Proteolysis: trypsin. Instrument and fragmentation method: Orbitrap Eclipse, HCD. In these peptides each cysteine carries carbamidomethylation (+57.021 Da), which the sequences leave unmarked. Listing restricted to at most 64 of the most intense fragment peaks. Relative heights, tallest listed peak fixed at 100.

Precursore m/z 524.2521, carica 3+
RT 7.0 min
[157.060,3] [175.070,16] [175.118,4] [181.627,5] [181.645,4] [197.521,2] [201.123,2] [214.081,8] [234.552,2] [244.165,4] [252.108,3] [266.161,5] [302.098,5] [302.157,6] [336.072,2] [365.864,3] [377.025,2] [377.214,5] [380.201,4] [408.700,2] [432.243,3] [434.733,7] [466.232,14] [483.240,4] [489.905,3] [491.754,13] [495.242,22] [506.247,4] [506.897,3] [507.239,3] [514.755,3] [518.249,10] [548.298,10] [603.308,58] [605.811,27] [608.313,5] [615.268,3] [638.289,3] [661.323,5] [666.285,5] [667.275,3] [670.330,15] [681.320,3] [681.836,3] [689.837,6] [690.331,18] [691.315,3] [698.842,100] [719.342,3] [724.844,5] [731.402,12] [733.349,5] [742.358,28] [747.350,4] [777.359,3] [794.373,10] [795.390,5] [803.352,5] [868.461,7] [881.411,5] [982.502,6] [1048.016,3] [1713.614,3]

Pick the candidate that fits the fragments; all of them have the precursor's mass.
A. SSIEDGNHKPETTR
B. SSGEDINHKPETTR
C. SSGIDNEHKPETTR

The peptide is SSGEDINHKPETTR (B). Matched b and y ions by option: 12 for A, 15 for B and 11 for C.

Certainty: 99%
Fragment ions: b2-H2O+ (157.060) | b2+ (175.070) | y1+ (175.118) | b3-H2O+ (214.081) | int(NH) (252.108) | int(HK) (266.161) | int(GED) (302.098) | y5++ (302.157) | y3+ (377.214) | int(NHK) (380.201) | y7++ (434.733) | y12+++ (466.232) | y8-NH3++ (483.240) | y8++ (491.754) | y13+++ (495.242) | precursor-H2O+++ (518.249) | y9++ (548.298) | y5+ (603.308) | y10++ (605.811) | y11-H2O++ (661.323) | y11++ (670.330) | y12-H2O++ (689.837) | y12-NH3++ (690.331) | y12++ (698.842) | y6+ (731.402) | y13-H2O++ (733.349) | y13++ (742.358) | y7+ (868.461) | y8+ (982.502)